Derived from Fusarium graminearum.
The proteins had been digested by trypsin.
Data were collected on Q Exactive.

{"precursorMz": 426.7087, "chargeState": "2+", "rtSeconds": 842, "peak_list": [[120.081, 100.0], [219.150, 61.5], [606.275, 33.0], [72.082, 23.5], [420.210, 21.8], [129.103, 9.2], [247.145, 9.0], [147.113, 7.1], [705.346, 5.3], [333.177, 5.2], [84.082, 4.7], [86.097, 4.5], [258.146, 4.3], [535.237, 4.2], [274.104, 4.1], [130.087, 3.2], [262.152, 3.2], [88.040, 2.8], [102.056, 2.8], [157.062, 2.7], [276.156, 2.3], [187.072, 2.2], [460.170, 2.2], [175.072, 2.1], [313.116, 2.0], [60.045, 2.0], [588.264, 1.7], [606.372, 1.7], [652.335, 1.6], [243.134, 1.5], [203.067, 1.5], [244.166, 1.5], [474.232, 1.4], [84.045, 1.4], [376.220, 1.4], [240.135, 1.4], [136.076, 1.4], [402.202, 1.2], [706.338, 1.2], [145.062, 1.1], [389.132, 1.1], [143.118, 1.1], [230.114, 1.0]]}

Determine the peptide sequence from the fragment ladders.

From precursor m/z 426.7087 and charge 2+, the neutral mass comes to 851.403 Da.

From a start of water plus a proton (19.018), the y ions read from the C-terminal end:
y1 147.113: +128.095 = K
y2 276.156: +129.043 = E
y3 333.177: +57.021 = G
y4 420.210: +87.033 = S
y5 535.237: +115.027 = D
y6 606.275: +71.038 = A
y7 705.346: +99.071 = V
From the last y ion to the whole peptide (MH+): 147.06 = F

The peptide comes out as FVADSGEK, calculated mass 851.402 Da.

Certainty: 99%
Fragment assignments: imm. S 60.045, imm. V 72.082, imm. E-18 84.045, imm. K-17 84.082, imm. D 88.040, imm. E 102.056, imm. F 120.081, y1-18 129.103, y1-17 130.087, int. SG 145.062, y1 147.113, int. DS-28 175.072, int. AD 187.072, int. DS 203.067, a2 219.150, b2 247.145, y2-18 258.146, int. ADS 274.104, y2 276.156, y3 333.177, int. DSGE 389.132, y4-18 402.202, y4 420.210, y5 535.237, y6-18 588.264, y6 606.275, y7 705.346